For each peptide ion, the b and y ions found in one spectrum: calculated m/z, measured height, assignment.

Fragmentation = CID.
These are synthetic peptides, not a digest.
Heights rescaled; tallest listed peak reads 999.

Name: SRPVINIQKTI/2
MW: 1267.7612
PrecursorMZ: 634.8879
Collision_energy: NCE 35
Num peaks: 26
233.150 64 y2
244.140 85 b2
277.176 21 b5^2+
334.198 42 b6^2+
341.193 21 b3
361.245 85 y3
390.740 85 b7^2+
415.261 21 y7^2+
440.262 85 b4
454.769 85 b8^2+
464.795 21 y8^2+
489.303 106 y4
513.321 106 y9^2+
518.817 191 b9^2+
553.346 319 b5
569.341 999 b10^2+
591.372 234 y10^2+
602.387 149 y5
667.389 170 b6
716.430 64 y6
780.473 383 b7
829.514 213 y7
908.531 872 b8
1025.635 128 y9
1036.626 404 b9
1137.674 21 b10

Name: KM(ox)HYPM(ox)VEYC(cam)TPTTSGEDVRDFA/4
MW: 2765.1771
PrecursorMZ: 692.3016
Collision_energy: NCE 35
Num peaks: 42
237.123 91 y2
352.150 61 y3
426.198 30 y7^2+
454.709 61 y8^2+
491.538 61 b11^3+
498.225 151 y9^2+
508.251 363 y4
524.733 91 b8^2+
548.749 182 y10^2+
557.572 272 b13^3+
576.260 91 b4
591.254 121 b14^3+
599.273 91 y11^2+
606.265 121 b9^2+
607.320 303 y5
620.265 121 b15^3+
639.272 182 b16^3+
647.799 303 y12^2+
673.313 151 b5
682.286 242 b17^3+
720.629 333 b18^3+
722.347 394 y6
736.804 787 b11^2+
753.652 303 b19^3+
785.330 61 b12^2+
805.685 636 b20^3+
835.854 424 b13^2+
844.028 999 b21^3+
851.389 242 y7
859.870 30 y15^2+
880.035 30 y22^3+
886.378 363 b14^2+
893.050 61 b22^3+
908.411 424 y8
929.894 242 b15^2+
958.405 212 b16^2+
973.925 61 y17^2+
995.443 182 y9
1022.926 61 b17^2+
1080.440 242 b18^2+
1096.491 61 y10
1129.974 61 b19^2+

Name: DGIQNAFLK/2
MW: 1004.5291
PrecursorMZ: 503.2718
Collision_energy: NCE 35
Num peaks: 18
147.113 40 y1
173.056 10 b2
239.655 50 y4^2+
260.197 100 y2
286.140 220 b3
360.706 70 y6^2+
407.265 140 y3
414.198 60 b4
417.248 190 y7^2+
445.758 60 y8^2+
478.302 80 y4
528.241 30 b5
592.345 380 y5
599.278 50 b6
720.404 999 y6
746.347 60 b7
833.488 20 y7
859.431 140 b8

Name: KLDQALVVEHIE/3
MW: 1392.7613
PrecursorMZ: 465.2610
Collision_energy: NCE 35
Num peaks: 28
148.060 120 y1
199.605 20 y3^2+
242.186 30 b2
243.140 20 b4^2+
261.145 130 y2
278.658 60 b5^2+
313.661 450 y5^2+
335.200 370 b6^2+
357.213 100 b3
363.195 529 y6^2+
384.734 460 b7^2+
398.203 70 y3
419.737 80 y7^2+
434.269 270 b8^2+
455.256 60 y8^2+
485.272 40 b4
498.790 50 b9^2+
527.246 500 y4
556.309 519 b5
567.319 130 b10^2+
576.798 10 y10^2+
623.861 729 b11^2+
626.314 999 y5
633.340 20 y11^2+
669.393 739 b6
725.383 609 y6
768.461 290 b7
838.467 20 y7

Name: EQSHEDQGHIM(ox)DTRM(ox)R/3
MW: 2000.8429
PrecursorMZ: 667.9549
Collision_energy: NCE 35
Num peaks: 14
258.108 166 b2
290.155 500 y4^2+
345.140 83 b3
478.255 83 y3
574.769 250 y9^2+
581.250 166 b10^2+
638.798 583 y10^2+
696.311 333 y11^2+
726.269 500 b6
760.833 416 y12^2+
829.362 250 y13^2+
840.855 250 b14^2+
841.365 500 y6
872.878 999 y14^2+

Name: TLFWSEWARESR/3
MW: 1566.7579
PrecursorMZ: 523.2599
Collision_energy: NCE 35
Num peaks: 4
215.139 70 b2
362.207 20 b3
603.786 90 y9^2+
677.320 999 y10^2+

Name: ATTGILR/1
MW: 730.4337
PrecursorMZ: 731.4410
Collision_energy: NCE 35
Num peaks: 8
288.203 160 y2
331.161 270 b4
401.287 60 y3
444.245 509 b5
458.309 220 y4
557.329 240 b6
559.356 999 y5
660.404 130 y6

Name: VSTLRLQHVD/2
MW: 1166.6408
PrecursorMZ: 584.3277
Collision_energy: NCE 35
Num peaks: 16
233.113 30 y2
370.172 90 y3
399.745 20 b7^2+
468.275 999 b8^2+
491.277 100 y8^2+
498.231 20 y4
517.809 849 b9^2+
534.793 60 y9^2+
557.341 60 b5
611.315 20 y5
670.425 50 b6
767.416 50 y6
798.483 280 b7
880.500 20 y7
935.542 170 b8
981.548 30 y8

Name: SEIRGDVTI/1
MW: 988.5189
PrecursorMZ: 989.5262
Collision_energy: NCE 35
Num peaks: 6
486.267 60 b4
658.315 380 b6
660.367 80 y6
757.384 100 b7
773.452 999 y7
858.432 100 b8

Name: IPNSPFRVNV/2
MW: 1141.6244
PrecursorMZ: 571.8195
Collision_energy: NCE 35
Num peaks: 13
366.214 20 y6^2+
412.219 20 b4
456.259 20 b8^2+
466.751 10 y8^2+
487.299 20 y4
513.280 70 b9^2+
515.277 999 y9^2+
731.420 90 y6
812.441 20 b7
818.452 40 y7
911.510 10 b8
932.495 50 y8
1029.548 20 y9

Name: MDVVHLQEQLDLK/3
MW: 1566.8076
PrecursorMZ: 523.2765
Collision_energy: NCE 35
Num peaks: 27
244.658 20 y4^2+
247.075 70 b2
260.197 110 y2
346.143 30 b3
373.208 20 y6^2+
375.224 20 y3
412.210 40 b7^2+
437.237 40 y7^2+
445.212 20 b4
476.731 30 b8^2+
488.308 50 y4
493.779 40 y8^2+
540.761 30 b9^2+
562.309 70 y9^2+
582.270 20 b5
597.303 30 b10^2+
611.843 190 y10^2+
616.366 50 y5
654.816 180 b11^2+
661.377 470 y11^2+
695.354 10 b6
711.358 40 b12^2+
718.891 999 y12^2+
745.409 40 y6
823.413 20 b7
873.468 30 y7
952.456 10 b8